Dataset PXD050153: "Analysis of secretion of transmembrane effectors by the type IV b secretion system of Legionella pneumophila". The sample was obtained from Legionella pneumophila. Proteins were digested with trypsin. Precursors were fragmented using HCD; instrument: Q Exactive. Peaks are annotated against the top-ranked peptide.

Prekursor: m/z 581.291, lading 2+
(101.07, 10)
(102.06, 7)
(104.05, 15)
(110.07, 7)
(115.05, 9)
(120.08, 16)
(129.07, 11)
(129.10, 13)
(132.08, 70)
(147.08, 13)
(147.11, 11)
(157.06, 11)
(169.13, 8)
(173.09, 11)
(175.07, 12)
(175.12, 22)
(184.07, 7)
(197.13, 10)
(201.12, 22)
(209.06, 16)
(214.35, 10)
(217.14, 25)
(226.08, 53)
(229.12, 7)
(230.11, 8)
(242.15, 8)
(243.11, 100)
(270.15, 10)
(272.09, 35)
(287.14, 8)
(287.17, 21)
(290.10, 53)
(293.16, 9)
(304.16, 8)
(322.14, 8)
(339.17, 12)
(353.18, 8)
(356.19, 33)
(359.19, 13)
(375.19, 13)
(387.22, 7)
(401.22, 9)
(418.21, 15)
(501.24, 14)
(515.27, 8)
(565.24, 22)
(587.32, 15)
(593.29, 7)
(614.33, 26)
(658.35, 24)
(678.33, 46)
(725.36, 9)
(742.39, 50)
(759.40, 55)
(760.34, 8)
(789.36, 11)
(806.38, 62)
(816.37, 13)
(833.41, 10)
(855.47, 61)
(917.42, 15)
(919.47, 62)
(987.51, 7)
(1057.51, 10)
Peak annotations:
175.12,y1 +R
304.16,y2 +E
418.21,y3 +N
565.24,y4 +M(+15.99)
678.33,y5 +L
806.38,y6 +Q
919.47,y7 +L
243.11,b2 +NQ
356.19,b3 +L
287.14,y2-NH3
501.24,y4-CH4SO
614.33,y5-CH4SO
742.39,y6-CH4SO
789.36,y6-NH3
855.47,y7-CH4SO
226.08,b2-NH3
339.17,b3-NH3
101.07,Imm-Q
102.06,Imm-E
104.05,Imm-M
Putative peptide: NQLQLM(+15.99)NER
Conf.: very high, 99%
Lower-ranked matches: -
Modifications: oxidation on M6; Monoisotopic mass: 1160.5608 Da; Bonds covered: 7 of 8; Order not fixed by the main ion series: N1-Q2